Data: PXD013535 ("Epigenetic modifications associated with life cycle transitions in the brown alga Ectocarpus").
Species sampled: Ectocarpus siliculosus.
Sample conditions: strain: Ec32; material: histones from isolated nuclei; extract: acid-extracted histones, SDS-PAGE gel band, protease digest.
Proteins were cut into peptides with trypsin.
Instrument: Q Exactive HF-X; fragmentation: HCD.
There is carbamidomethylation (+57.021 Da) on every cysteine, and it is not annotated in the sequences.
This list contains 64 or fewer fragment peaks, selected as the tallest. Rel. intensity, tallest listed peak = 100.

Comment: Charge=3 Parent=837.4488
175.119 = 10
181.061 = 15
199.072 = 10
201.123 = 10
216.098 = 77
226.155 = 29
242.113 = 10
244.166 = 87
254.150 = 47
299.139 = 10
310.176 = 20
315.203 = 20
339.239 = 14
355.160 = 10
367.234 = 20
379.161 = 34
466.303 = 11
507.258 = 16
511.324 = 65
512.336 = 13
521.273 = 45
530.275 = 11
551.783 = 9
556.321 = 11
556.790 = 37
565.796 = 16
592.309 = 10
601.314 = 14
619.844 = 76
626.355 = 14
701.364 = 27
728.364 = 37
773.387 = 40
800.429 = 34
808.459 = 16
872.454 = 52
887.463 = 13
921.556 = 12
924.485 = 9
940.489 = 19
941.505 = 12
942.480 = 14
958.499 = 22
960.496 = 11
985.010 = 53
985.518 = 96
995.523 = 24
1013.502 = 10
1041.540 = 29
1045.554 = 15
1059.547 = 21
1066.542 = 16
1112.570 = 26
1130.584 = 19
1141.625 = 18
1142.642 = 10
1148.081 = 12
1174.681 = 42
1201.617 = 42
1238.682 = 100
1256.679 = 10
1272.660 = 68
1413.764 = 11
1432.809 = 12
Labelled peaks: 1238.682: y12, 244.166: y2, 619.844: y12 2+, 1272.660: b13, 511.324: y5, 872.454: y8, 254.150: int(PGV), 521.273: b10-H2O 2+, 1201.617: b12, 1174.681: y12-CH4SO, 773.387: y7, 556.790: b11-H2O 2+, 800.429: b7, 226.155: y2-H2O, 1041.540: b10-H2O, 701.364: b6, 1112.570: b11-H2O, 958.499: b9, 1059.547: b10, 367.234: int(PGVL), 315.203: y3, 1130.584: b11, 940.489: b9-H2O, 1141.625: y11, 808.459: y8-CH4SO, 565.796: b11 2+, 601.314: b12 2+, 626.355: y6, 887.463: b8, 530.275: b10 2+, 466.303: int(PGVLV), 592.309: b12-H2O 2+, 201.123: b2
Candidate: VTLSHYVSATAAAPGVLVM[Oxidation]DPVAPK [99%]
Mods: oxidation on M19
Precursor mass error: -0.2 ppm
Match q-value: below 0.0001
From protein: Uncharacterized protein (Esi_0000_0084, D8LAY0)
Location: 82-106
Organism: Ectocarpus siliculosus
Measured neutral mass: 2509.325 Da
Residues the ladder does not order: V1-T2, L3-Y6, G15-L17, P21-V22, P24-K25